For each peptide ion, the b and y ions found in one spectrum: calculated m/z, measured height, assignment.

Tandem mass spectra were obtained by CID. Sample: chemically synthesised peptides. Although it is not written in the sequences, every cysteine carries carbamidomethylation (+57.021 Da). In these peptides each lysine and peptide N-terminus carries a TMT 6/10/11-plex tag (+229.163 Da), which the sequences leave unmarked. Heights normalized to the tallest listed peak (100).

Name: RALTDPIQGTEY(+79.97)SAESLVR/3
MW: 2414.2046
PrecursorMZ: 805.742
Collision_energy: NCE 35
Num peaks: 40
336.224 2 b4^2
386.271 1 b1
393.737 100 b5^2
442.264 3 b6^2
457.308 1 b2
474.303 9 y4
498.806 8 b7^2
562.835 18 b8^2
570.393 1 b3
591.346 4 b9^2
603.346 4 y5
617.771 2 y10^2
641.869 4 b10^2
646.282 1 y11^2
671.440 2 b4
674.383 4 y6
706.391 6 b11^2
710.311 2 y12^2
761.415 11 y7
766.853 4 y13^2
786.467 29 b5
815.380 5 y14^2
827.906 2 b12^2
871.422 1 b13^2
872.893 1 y15^2
883.520 1 b6
906.940 2 b14^2
971.461 7 b15^2
979.959 1 y17^2
996.604 8 b7
1004.445 8 y8
1015.478 2 y18^2
1071.520 2 b17^2
1121.054 5 b18^2
1124.662 4 b8
1133.487 2 y9
1234.535 3 y10
1291.557 5 y11
1532.699 1 y13
1629.752 15 y14

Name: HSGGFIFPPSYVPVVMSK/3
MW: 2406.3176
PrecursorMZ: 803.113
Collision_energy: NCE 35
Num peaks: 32
358.190 1 b5^2
376.276 6 y1
414.732 3 b6^2
445.273 12 y6^2
463.308 8 y2
488.266 5 b7^2
494.807 1 y7^2
536.792 3 b8^2
568.304 1 b4
594.348 13 y3
619.854 3 y9^2
628.835 4 b10^2
668.381 1 y10^2
693.417 9 y4
710.367 18 b11^2
715.372 2 b5
716.907 61 y11^2
759.901 100 b12^2
790.441 6 y12^2
792.485 1 y5
828.457 6 b6
857.961 9 b14^2
889.538 60 y6
907.496 15 b15^2
973.016 13 b16^2
975.525 39 b7
977.539 2 y16^2
988.606 5 y7
1016.532 11 b17^2
1335.754 3 y10
1432.807 2 y11
1518.794 6 b12

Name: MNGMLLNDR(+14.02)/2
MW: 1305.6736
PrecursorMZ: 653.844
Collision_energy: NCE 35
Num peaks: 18
189.135 15 y1
304.162 5 y2
361.211 13 b1
388.210 1 y6^2
418.204 5 y3
473.742 2 y8^2
475.254 14 b2
531.289 8 y4
532.275 12 b3
644.373 36 y5
663.316 24 b4
775.413 7 y6
776.400 43 b5
832.435 18 y7
889.484 31 b6
946.477 32 y8
1003.527 14 b7
1118.554 100 b8